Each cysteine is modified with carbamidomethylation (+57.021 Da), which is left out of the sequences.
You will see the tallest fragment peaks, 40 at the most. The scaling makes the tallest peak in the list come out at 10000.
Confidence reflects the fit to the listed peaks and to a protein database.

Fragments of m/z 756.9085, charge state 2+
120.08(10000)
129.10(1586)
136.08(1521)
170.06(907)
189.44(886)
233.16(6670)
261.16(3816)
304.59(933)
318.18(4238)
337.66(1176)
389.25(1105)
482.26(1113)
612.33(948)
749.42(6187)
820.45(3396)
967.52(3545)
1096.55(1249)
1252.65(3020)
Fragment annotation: 120.08 = immonium F | 233.16 = a2 | 749.42 = y7 | 318.18 = b3 | 261.16 = b2 | 967.52 = y9 | 820.45 = y8 | 1252.65 = y12 | 129.10 = y1-H2O | 482.26 = y4
Likeliest peptide: FLGVEFAPAVTSFK
Confidence in the match: 0.99
Calculated mass: 1511.8024 Da | Mass error: +0.0 ppm | Intensity explained: 83% | Cleavages seen: 6 of 13 | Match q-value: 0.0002 | Protein: DNA repair protein RAD4 (RAD4, P14736) | Position in protein: 585-598 | Protein's organism: Saccharomyces cerevisiae

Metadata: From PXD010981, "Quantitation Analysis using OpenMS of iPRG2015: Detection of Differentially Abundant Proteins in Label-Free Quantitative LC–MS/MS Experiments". Organism(s): Saccharomyces cerevisiae. Benchmark study testing how statistical analysis affects the detection of differentially abundant proteins in label-free LC-MS/MS. Four samples with a constant yeast tryptic digest background were spiked with six proteins at different known amounts, and each sample was analysed in three acquisitions. This project holds the OpenMS analysis exported to mzTab. Sample details: strain: S288c (ATCC 204508); material: tryptic digest of whole cells with spiked-in protein digests; spike-in mixture: sample 1. Digestion of the proteins employed trypsin. The peptide ions were fragmented by HCD; the mass spectrometer was Q Exactive.